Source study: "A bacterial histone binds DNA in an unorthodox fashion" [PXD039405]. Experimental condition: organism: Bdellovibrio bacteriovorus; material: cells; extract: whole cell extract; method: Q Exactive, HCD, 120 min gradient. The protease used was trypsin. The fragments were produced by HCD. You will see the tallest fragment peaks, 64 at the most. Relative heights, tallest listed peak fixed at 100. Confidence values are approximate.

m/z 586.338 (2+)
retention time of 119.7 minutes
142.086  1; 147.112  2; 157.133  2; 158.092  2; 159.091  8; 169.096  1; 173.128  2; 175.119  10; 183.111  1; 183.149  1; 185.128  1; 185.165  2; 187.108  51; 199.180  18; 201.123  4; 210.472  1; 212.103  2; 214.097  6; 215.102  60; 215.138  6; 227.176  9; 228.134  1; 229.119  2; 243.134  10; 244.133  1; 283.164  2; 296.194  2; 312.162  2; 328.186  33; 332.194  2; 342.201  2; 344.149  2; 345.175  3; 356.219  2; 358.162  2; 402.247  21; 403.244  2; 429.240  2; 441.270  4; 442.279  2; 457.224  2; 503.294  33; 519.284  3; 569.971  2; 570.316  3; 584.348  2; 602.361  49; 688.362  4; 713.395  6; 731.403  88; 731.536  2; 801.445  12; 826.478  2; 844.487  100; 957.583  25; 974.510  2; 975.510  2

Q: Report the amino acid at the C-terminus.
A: R, that is, arginine.

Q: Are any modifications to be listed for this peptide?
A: No modifications to list.

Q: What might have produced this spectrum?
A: DVILEVTGGIR
Confidence: 99%
Other candidates: nothing close

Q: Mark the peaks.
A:
844.487: y8
731.403: y7
215.102: b2
187.108: a2
602.361: y6
328.186: b3
503.294: y5
402.247: y4
199.180: internal IL-CO
243.134: internal LE
175.119: y1
227.176: internal IL
215.138: internal LE-CO
713.395: y7-H2O
441.270: b4
201.123: internal VT
570.316: b5
356.219: internal ILE
826.478: y8-H2O
173.128: internal VT-CO
229.119: internal EV
584.348: y6-H2O
342.201: internal LEV
158.092: y1-NH3
228.134: internal GGI
183.111: internal VT-H2O

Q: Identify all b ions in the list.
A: b2, b3, b4 and b5.